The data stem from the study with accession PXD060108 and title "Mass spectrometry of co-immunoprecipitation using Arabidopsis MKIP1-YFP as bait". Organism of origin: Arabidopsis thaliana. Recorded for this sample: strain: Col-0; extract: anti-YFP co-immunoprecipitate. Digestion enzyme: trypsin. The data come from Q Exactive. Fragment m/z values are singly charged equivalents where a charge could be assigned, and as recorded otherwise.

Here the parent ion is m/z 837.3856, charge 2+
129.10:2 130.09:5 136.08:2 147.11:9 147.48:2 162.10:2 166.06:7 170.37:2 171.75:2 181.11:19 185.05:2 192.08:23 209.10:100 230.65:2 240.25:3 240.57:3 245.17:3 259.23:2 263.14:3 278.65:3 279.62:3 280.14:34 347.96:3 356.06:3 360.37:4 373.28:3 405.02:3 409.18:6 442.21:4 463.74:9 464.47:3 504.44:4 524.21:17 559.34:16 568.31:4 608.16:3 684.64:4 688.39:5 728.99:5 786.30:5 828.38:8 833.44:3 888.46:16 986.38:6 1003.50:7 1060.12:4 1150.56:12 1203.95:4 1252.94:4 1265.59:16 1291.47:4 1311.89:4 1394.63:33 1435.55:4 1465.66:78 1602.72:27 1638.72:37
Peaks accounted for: [(209.10, "b2"), (1465.66, "y13"), (280.14, "b3"), (1394.63, "y12"), (1602.72, "y14"), (181.11, "a2"), (524.21, "b5"), (1265.59, "y11"), (559.34, "y5"), (888.46, "y8"), (1150.56, "y10"), (147.11, "y1"), (828.38, "precursor-H2O 2+"), (1003.50, "y9"), (986.38, "b9"), (409.18, "b4"), (688.39, "y6"), (786.30, "b7"), (130.09, "y1-NH3"), (373.28, "y3"), (129.10, "y1-H2O")]
Top candidate: AHAEDFDAEEGELIK (99%)
Theoretical neutral mass: 1672.7580 Da
Precursor mass error: -0.8 ppm
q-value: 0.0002
Residues whose order the peaks leave open: A8-E9, G11-E12